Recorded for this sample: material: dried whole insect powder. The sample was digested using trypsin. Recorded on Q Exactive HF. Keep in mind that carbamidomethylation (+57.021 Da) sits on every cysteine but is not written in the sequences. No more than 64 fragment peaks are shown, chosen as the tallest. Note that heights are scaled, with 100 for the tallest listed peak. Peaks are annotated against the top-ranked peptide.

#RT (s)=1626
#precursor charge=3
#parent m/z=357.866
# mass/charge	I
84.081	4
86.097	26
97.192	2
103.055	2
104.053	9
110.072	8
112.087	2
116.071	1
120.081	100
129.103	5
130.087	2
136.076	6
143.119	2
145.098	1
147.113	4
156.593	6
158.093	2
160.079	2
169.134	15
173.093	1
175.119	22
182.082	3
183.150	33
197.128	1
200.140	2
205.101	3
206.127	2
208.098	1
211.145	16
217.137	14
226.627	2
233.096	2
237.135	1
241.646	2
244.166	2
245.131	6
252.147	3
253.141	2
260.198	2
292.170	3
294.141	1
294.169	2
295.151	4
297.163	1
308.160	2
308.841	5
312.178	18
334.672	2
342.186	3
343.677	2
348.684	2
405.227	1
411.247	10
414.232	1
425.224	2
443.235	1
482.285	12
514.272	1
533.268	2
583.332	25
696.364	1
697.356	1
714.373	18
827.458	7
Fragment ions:
86.097	immonium L/I
104.053	immonium M
110.072	immonium H
112.087	immonium R-NH3
120.081	immonium F
145.098	internal-TA-CO
156.593	y2²⁺
158.093	y1-NH3
173.093	internal-TA
175.119	y1
183.150	internal-PL-CO
205.101	internal-MT-CO
206.127	y3²⁺
211.145	internal-PL
217.137	a2
233.096	internal-MT
237.135	internal-VH
241.646	y4²⁺
245.131	b2
292.170	y5²⁺
294.169	y2-H2O
295.151	y2-NH3
308.841	y8³⁺
312.178	y2
342.186	internal-PLM
348.684	y6-H2O²⁺
405.227	y7-H2O²⁺
411.247	y3
414.232	y7²⁺
443.235	internal-PLMT
482.285	y4
514.272	internal-PLMTA
583.332	y5
696.364	y6-H2O
714.373	y6
827.458	y7
Peptide call: FPLMTAVHR (99%)
Elemental formula: C49H78N14O11S
Theoretical neutral mass: 1070.5695 Da
Bond coverage: 8 of 8
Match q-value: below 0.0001
From protein: Glycerol-3-phosphate dehydrogenase [NAD(+)] (Gpdh, O96558)
Observed mass: 1070.576 Da
Order not shown by the fragments: none